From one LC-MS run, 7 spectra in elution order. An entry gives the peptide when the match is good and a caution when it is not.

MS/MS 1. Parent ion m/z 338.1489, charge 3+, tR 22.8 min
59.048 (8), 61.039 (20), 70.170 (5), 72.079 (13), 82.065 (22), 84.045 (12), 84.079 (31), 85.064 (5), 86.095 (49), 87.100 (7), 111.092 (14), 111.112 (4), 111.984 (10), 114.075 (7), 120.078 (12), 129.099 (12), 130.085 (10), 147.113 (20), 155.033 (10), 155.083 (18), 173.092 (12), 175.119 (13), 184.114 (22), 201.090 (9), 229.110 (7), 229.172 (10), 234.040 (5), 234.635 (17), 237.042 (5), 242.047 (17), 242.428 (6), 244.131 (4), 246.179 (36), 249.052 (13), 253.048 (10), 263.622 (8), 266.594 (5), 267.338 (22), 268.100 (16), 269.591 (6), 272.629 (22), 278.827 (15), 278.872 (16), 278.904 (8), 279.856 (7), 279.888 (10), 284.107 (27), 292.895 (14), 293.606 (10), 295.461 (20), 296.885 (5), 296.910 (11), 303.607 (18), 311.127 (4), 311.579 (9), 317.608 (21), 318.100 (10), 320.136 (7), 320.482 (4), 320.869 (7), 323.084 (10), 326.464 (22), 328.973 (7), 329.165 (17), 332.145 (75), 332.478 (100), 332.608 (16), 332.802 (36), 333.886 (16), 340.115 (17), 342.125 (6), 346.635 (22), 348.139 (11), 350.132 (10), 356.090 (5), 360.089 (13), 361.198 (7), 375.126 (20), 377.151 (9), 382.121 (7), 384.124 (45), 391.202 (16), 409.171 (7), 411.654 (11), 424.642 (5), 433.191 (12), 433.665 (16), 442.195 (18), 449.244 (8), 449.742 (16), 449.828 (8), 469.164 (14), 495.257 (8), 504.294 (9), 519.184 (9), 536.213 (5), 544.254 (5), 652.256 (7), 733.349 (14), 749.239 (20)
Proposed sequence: unknown

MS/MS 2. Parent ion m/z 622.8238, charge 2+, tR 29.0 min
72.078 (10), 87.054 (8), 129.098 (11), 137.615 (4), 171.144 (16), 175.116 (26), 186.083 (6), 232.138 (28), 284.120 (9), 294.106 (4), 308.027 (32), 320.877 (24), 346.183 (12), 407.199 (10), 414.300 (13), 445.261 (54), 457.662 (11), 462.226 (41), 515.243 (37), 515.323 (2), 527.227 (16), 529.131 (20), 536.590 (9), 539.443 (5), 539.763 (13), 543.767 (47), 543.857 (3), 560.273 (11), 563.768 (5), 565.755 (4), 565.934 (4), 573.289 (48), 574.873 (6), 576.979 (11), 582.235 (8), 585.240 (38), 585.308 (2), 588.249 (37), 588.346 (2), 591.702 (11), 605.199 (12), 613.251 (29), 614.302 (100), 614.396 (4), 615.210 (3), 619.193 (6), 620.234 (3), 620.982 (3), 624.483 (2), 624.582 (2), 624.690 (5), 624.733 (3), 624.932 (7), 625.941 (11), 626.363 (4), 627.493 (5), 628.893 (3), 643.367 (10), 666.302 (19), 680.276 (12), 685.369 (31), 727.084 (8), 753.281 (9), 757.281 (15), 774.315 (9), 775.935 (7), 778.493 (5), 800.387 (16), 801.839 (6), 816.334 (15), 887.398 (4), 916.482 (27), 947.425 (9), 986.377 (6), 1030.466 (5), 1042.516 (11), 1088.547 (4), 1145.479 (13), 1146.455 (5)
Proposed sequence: VVVIHDDVNGR and a sodium ion in place of a proton (+21.982 Da), position not fixed by the fragments
Reliability: 0.90
Close rivals: none close
Fragment matches: 72.078 [immonium V] | 87.054 [immonium N] | 175.116 [y1] | 232.138 [y2] | 346.183 [y3] | 515.243 [y9-NH3++] | 560.273 [y5] | 573.289 [y10++] | 614.302 [precursor-NH3++] | 685.369 [b6] | 800.387 [b7] | 816.334 [y7-H2O] | 947.425 [y8]

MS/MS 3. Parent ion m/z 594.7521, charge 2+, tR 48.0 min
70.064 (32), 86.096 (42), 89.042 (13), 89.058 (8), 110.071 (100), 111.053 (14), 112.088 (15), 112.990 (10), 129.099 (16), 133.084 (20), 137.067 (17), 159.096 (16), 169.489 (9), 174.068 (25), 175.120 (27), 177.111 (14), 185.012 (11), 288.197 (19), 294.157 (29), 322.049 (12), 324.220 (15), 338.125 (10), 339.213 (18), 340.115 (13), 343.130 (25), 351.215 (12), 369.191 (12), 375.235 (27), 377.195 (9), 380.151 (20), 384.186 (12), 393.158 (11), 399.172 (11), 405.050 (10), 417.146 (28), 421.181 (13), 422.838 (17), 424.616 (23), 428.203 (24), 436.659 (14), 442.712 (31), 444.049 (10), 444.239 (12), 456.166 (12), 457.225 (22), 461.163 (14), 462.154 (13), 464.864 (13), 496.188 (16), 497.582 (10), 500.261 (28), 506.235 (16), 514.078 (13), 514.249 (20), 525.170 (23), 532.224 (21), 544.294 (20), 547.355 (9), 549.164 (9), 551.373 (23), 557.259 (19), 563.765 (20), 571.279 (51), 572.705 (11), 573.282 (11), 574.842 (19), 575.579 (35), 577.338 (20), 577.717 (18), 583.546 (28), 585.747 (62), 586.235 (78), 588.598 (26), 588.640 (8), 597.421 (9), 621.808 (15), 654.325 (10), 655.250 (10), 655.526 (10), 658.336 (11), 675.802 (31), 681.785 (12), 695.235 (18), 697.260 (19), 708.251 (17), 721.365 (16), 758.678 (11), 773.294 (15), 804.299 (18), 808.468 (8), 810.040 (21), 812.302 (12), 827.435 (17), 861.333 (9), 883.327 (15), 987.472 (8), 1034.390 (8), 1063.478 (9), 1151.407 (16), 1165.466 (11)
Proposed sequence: unknown

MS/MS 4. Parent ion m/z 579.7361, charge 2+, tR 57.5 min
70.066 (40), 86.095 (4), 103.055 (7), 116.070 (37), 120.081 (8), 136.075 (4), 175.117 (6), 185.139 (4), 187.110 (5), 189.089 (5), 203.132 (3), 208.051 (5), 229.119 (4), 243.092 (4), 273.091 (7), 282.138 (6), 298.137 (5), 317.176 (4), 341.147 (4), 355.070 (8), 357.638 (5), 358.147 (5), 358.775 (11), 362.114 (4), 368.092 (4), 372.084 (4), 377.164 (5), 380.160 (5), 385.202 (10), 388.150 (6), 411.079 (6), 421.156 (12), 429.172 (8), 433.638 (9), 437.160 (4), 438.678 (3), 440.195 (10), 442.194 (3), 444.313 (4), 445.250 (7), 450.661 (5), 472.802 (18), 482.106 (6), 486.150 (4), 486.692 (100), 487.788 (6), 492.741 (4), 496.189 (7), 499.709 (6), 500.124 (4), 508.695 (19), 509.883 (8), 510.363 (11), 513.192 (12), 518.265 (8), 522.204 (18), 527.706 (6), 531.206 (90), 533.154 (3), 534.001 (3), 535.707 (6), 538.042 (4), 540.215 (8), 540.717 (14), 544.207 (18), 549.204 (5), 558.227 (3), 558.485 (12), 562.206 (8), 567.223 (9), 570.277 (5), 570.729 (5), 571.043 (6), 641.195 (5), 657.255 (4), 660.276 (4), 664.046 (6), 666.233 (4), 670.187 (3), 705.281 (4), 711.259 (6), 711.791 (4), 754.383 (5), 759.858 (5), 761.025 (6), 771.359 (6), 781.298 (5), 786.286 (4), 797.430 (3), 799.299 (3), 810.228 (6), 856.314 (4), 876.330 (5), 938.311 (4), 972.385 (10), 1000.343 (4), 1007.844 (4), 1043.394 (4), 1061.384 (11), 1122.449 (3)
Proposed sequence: ADFAIETGEAP plus a calcium ion in place of two protons (+37.947 Da), site not determined
Reliability: 0.40
Close rivals: none close
Fragment matches: 70.066 [immonium P] | 86.095 [immonium L/I] | 116.070 [y1] | 120.081 [immonium F] | 187.110 [y2] | 518.265 [b5] | 570.729 [precursor-H2O++] | 972.385 [y9] | 1043.394 [b10]

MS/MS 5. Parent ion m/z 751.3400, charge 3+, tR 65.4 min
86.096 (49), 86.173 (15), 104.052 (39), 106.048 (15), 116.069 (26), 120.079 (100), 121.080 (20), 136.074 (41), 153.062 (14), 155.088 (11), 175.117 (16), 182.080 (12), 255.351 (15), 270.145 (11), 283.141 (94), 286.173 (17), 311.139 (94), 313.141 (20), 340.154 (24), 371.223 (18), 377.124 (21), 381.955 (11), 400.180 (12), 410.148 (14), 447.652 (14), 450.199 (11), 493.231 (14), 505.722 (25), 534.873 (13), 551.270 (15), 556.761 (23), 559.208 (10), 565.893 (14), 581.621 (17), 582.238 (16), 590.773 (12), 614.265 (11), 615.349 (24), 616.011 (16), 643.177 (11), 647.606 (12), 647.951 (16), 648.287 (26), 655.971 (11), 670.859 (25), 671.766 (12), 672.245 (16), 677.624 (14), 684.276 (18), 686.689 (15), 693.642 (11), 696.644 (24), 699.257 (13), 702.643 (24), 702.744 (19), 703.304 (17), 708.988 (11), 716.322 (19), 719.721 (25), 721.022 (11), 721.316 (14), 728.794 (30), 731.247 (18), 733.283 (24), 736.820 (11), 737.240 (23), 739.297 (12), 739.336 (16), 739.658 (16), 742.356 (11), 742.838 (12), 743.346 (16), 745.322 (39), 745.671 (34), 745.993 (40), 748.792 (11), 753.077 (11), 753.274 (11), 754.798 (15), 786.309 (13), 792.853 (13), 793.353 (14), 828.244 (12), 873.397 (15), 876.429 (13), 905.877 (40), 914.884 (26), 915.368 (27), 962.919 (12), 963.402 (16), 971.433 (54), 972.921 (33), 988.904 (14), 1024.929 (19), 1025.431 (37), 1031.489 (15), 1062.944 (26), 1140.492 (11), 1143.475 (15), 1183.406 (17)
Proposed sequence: none found

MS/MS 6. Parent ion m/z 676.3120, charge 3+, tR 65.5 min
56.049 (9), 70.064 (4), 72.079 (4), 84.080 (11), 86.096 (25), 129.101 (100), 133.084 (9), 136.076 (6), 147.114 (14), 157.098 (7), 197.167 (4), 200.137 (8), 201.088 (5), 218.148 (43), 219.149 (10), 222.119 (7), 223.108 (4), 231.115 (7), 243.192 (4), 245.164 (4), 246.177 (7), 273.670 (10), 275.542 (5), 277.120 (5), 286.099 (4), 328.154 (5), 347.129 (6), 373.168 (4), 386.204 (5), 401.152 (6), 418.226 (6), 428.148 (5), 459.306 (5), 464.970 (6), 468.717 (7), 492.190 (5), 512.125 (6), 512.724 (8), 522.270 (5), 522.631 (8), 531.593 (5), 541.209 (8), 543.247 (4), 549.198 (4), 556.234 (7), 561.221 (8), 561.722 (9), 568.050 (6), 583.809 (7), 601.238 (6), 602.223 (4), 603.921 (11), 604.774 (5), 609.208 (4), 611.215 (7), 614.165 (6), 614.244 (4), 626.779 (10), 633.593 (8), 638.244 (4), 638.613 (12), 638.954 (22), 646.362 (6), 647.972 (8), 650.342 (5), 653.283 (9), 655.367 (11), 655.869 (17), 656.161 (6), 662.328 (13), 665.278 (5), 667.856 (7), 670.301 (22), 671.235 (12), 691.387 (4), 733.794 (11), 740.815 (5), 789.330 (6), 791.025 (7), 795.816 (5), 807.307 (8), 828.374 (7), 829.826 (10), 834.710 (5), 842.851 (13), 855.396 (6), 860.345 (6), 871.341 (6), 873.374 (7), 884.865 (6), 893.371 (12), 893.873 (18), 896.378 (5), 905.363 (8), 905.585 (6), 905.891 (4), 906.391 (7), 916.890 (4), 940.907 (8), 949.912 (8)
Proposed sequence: IKTAEQEADDIVEEAEAK + a calcium ion in place of two protons (+37.947 Da) (site open)
Reliability: 0.90
Close rivals: none close
Fragment matches: 72.079 [immonium V] | 84.080 [immonium K-NH3] | 86.096 [immonium L/I] | 129.101 [y1-H2O] | 147.114 [y1] | 218.148 [y2] | 418.226 [y4] | 512.724 [b9++] | 561.221 [b10-H2O++] | 561.722 [b10-NH3++] | 614.244 [y11++] | 626.779 [b11++] | 638.613 [y17+++] | 638.954 [y17+++ iso1] | 670.301 [precursor-H2O+++] | 733.794 [y13-H2O++] | 740.815 [b13++] | 842.851 [y15++] | 884.865 [y16-NH3++] | 893.371 [y16++] | 893.873 [y16++ iso1] | 896.378 [b16-H2O++] | 940.907 [b17++]

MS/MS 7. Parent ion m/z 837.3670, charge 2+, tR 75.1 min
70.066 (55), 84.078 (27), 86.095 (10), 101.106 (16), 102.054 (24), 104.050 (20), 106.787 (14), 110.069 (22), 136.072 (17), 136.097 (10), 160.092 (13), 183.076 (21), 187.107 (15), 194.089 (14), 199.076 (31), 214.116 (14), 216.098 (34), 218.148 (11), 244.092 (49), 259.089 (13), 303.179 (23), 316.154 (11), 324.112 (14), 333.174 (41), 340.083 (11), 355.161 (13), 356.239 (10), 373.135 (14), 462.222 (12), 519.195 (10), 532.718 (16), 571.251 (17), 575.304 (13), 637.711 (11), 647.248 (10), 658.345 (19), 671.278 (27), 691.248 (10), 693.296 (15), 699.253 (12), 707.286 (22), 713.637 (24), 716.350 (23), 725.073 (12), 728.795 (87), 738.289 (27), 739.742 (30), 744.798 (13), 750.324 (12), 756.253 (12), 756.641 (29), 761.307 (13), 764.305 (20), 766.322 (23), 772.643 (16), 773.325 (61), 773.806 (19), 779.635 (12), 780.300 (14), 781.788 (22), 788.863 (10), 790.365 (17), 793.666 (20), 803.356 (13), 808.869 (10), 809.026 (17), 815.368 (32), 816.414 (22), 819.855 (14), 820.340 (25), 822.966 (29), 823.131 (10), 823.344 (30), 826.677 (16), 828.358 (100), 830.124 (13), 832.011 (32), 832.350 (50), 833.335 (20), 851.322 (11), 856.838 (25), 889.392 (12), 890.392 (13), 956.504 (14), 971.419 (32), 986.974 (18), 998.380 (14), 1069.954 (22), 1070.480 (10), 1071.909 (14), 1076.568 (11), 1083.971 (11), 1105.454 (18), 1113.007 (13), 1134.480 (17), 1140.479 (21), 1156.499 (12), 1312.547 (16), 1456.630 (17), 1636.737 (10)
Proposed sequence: GPYAEEAIETLEDAK plus a calcium ion in place of two protons (+37.947 Da), site not determined
Reliability: 0.70
Close rivals: none close
Fragment matches: 70.066 [immonium P] | 86.095 [immonium L/I] | 101.106 [immonium K] | 102.054 [immonium E] | 218.148 [y2] | 316.154 [y3-NH3] | 333.174 [y3] | 462.222 [y4] | 575.304 [y5] | 658.345 [y6-H2O] | 756.253 [b7] | 808.869 [y14++] | 828.358 [precursor-H2O++] | 851.322 [b8-H2O] | 998.380 [b9] | 1156.499 [y10]

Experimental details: The biological source of the sample is Haloferax mediterranei ATCC 33500. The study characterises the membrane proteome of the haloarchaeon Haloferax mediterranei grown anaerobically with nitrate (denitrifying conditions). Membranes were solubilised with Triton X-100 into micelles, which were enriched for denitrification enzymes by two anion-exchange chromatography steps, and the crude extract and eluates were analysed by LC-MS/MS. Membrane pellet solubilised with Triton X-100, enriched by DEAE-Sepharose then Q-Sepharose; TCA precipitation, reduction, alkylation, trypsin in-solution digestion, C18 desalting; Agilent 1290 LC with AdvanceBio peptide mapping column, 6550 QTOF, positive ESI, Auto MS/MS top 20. Proteins were digested with trypsin. The technique used to fragment the peptides was CID.